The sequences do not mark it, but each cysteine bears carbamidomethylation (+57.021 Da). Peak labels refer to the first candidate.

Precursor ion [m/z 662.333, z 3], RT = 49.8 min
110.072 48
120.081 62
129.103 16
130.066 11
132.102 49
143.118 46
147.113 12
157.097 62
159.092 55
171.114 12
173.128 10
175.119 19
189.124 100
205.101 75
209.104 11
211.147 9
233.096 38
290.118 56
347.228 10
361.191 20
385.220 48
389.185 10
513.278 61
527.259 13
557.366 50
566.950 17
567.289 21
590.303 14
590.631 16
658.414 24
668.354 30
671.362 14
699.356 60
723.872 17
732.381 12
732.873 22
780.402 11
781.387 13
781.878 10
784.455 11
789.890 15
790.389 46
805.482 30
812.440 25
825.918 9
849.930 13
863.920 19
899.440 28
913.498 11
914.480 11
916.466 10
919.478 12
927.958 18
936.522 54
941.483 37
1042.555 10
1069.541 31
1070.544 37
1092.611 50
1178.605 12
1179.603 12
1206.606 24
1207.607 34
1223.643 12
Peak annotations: 132.102 y1 +L; 189.124 y2 +G; 916.466 y8; 385.220 b3 +RLD; 513.278 b4 +Q; 699.356 b5 +W; 812.440 b6 +L; 941.483 b7 +E; 1069.541 b8 +Q; 1206.606 b9 +H; 732.381 b11(2+) +KE; 789.890 b12(2+) +D; 171.114 y2-H2O; 899.440 y8-NH3; 723.872 b11-NH3(2+); 781.387 b12-NH3(2+); 671.362 a5; 1178.605 a9; 110.072 H immonium; 120.081 F immonium; 159.092 W immonium; 1070.544 b8 13C; 1179.603 a9 13C; 1207.607 b9 13C
Possible peptides:
  RLDQWLEQHKEDFAGL (confidence 99%)
Modifications: none | Theoretical neutral mass: 1983.9803 Da | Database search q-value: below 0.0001 | Source protein: NmrA-like family domain-containing protein 1 (NMRAL1, Q0VCN1) | Residues: 284-299 | Observed mass: 1983.977 Da

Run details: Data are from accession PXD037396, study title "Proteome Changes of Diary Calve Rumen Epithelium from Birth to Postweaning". The analysed material came from Bos taurus. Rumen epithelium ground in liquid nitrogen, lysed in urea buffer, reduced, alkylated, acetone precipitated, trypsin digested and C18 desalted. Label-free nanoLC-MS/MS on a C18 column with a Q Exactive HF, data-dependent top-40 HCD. The sample was digested using trypsin. Note that the data were acquired on Q Exactive HF with HCD fragmentation.